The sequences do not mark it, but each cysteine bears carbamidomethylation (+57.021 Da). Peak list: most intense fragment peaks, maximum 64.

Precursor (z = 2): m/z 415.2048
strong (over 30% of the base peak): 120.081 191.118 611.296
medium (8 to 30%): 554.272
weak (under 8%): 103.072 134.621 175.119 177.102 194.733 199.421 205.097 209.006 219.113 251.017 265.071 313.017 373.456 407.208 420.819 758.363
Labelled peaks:
120.08: Imm-F
175.12: y1+
177.10: FG-CO internal
191.12: a2+
205.10: FG internal
219.11: b2+
407.21: y3+
554.27: y4+
611.30: y5+
758.36: y6+
Proposed peptides:
* AFGFMTR: confident, 99%
PTMs: none
Formula: C38H56N10O9S
Mass error: -0.2 ppm
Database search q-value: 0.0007
Species: Homo sapiens

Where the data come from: Organism(s): Homo sapiens. Proteins were proteolysed with trypsin. The spectra were recorded on Q Exactive HF.